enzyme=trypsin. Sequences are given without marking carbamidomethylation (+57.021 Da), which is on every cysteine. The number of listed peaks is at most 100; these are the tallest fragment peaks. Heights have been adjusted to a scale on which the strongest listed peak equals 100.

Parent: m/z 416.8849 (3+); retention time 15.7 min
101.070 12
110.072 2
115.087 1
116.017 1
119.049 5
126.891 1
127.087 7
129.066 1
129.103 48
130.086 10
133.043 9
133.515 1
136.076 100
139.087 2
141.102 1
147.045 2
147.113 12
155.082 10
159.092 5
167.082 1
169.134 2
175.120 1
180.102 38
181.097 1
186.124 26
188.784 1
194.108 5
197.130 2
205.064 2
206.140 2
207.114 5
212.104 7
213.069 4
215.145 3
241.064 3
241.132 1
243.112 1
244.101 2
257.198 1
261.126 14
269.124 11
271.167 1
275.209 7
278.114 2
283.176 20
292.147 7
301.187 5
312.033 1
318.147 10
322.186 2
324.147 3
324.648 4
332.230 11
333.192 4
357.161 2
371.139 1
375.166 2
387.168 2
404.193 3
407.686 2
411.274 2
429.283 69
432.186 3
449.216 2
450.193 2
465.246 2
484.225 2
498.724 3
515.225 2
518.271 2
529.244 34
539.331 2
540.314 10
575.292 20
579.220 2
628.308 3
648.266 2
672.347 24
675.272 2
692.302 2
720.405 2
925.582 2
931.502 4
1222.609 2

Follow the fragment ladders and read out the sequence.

The precursor has m/z 416.8849 and charge 3+, which gives a neutral mass of 1247.633 Da.

Reading the y ions from the C-terminus, with water plus a proton (19.018) as the start:
y1 147.113: +128.095 = K
y2 275.209: +128.096 = K
y3 332.230: +57.021 = G
y4 429.283: +97.053 = P
y6 720.405: +291.122 = a mass that would fit Q + Y
y8 931.502: +211.097 = a mass that would fit N + P
Step from the final y ion to the whole peptide (MH+): 317.14 = a mass that would fit M + W

b series, read from the N-terminus, starting from a proton (1.007):
b2 261.126: +260.119 = a mass that would fit L/I + M(+15.99), or P + Y
b3 318.147: +57.021 = G
b5 529.244: +211.097 = a mass that would fit N + P
b6 692.302: +163.058 = Y

Across the two ladders, b 692.302 to the complement of y 429.283: 128.06 = Q

Sequence with mass gaps: (260.119 Da)G(211.097 Da)YQPGKK.

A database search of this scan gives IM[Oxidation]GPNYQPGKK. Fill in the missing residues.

The gap of 260.119 is IM[Oxidation], calculated 260.119.
The gap of 211.097 is PN, calculated 211.096.
Peptide mass: 1247.633 Da (calculated).

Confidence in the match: 0.99
Peak annotations:
136.076  imm. Y
429.283  y4
129.103  y1-H2O
529.244  b5
186.124  int. GK
283.176  int. PGK
261.126  b2
101.070  imm. Q
147.113  y1
269.124  int. GPN
332.230  y3
540.314  y5-NH3
155.082  int. GP
130.086  y1-NH3
318.147  b3
212.104  int. PN
275.209  y2
127.087  int. GP-CO
931.502  y8
215.145  y4²⁺
432.186  int. GPNY
628.308  b6-CH4SO
375.166  int. PNY
411.274  y4-H2O
465.246  b5-CH4SO
205.064  int. M[Oxidation]G
692.302  b6
197.130  b2-CH4SO
720.405  y6
278.114  int. NY
257.198  y2-H2O